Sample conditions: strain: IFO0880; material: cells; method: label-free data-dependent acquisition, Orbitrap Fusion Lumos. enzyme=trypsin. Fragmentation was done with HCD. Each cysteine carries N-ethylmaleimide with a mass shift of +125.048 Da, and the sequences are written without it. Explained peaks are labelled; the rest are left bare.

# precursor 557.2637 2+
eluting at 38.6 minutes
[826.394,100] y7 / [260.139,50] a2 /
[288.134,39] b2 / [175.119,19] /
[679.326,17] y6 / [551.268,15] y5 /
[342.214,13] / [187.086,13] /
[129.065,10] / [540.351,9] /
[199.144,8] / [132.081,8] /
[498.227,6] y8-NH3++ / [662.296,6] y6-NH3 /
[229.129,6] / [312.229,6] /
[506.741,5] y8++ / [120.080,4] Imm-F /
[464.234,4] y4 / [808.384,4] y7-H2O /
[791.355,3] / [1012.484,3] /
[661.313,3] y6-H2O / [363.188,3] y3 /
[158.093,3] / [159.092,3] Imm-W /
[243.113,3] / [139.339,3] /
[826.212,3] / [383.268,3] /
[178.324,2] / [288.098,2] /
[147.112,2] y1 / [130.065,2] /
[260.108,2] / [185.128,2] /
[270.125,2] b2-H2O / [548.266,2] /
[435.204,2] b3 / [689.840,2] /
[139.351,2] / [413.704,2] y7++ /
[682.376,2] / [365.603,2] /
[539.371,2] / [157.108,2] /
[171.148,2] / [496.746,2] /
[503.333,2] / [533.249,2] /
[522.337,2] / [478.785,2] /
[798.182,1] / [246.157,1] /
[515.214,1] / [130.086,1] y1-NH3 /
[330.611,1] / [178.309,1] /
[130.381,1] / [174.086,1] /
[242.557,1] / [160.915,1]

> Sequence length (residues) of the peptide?
Length: 9 residues.

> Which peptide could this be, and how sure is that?
1) TWFQSTSEK (almost certain)

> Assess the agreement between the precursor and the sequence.
-0.9 ppm, based on a calculated m/z of 557.2642.

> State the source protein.
RNA helicase (Rt10032_c01g0117, A0A511K6Y0, Rhodotorula toruloides), residues 797 to 805 (other genes whose proteins hold it: 3).

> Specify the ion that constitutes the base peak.
The m/z 826.394 peak is y7, meaning the last 7 residues (FQSTSEK), charge 1+.